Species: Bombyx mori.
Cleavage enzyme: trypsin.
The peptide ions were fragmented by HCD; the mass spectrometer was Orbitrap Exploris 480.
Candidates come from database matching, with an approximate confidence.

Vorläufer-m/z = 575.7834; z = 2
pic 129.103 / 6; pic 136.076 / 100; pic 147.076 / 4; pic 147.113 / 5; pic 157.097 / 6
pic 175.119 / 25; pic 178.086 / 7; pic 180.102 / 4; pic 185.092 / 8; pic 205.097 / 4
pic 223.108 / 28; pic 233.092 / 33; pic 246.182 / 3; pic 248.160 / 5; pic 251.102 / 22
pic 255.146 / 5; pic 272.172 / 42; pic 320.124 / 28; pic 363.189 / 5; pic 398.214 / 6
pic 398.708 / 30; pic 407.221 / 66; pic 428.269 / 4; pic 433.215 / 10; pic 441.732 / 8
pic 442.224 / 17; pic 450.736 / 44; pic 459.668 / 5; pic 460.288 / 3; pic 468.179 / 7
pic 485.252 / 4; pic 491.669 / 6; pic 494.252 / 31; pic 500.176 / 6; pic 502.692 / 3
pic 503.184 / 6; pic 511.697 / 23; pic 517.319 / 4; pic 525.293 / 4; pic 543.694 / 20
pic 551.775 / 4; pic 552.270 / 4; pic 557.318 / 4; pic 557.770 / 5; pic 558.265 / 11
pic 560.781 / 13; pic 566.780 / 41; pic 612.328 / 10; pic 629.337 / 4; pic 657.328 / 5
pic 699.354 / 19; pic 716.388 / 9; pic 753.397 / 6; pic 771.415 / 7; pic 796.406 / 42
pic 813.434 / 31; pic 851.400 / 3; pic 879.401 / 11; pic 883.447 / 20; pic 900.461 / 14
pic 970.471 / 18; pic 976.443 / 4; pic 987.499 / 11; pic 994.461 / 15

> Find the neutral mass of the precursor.
(m/z − 1.00728) × 2 = 1149.552 Da.

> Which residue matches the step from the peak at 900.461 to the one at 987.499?
The residue matching the gap of 87.038 is serine (S), residue mass 87.032.

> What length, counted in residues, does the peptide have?
10 residues long.

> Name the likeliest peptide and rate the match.
YSSPSSNRPR
Chance of being right: 0.99

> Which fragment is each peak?
175.119 = y1; 272.172 = y2; 428.269 = y3; 716.388 = y6; 813.434 = y7; 407.221 = y7²⁺; 900.461 = y8; 450.736 = y8²⁺; 987.499 = y9; 494.252 = y9²⁺; 251.102 = b2; 879.401 = b8; 976.443 = b9; 255.146 = y2-NH3; 525.293 = y4-NH3; 612.328 = y5-NH3; 699.354 = y6-NH3; 796.406 = y7-NH3; 398.214 = y7-H2O²⁺; 398.708 = y7-NH3²⁺; 883.447 = y8-NH3; 441.732 = y8-H2O²⁺; 442.224 = y8-NH3²⁺; 970.471 = y9-NH3; 485.252 = y9-H2O²⁺; 233.092 = b2-H2O; 320.124 = b3-H2O; 223.108 = a2; 851.400 = a8; 566.780 = precursor-H2O²⁺; 157.097 = int SP-CO; 185.092 = int SP; 136.076 = imm Y